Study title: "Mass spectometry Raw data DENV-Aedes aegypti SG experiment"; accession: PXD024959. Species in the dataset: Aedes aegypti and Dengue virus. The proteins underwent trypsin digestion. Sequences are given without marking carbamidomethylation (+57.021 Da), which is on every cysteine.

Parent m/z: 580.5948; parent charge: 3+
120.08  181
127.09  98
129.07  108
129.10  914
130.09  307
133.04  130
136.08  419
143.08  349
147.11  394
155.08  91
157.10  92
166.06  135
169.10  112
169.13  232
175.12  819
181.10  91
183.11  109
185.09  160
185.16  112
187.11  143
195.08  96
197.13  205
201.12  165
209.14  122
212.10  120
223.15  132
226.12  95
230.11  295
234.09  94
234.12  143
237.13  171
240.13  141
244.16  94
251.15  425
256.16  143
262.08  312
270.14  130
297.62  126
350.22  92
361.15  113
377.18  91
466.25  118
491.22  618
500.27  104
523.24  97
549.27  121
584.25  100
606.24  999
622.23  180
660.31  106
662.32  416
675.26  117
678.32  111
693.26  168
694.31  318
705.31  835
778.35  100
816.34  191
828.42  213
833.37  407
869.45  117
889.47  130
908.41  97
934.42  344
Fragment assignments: imm. C(cam) = 133.04; y1 = 175.12; a2 = 234.09; b2 = 262.08; int TCV = 361.15; y3 = 377.18; y4 = 491.22; y5 = 606.24; b5 = 622.23; b6-H2O = 675.26; b6 = 693.26; y6 = 705.31; y7-NH3 = 816.34; y7 = 833.37; y8 = 934.42
Peptide call: TCTCVALTQVDNSDR
Probability: 99%
Other contenders: none
Mods: only the fixed ones
Share of listed intensity explained: 38%
Bonds covered: 10 of 14
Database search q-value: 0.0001
Order taken from the database: T1-C2, T3-V5, S13-D14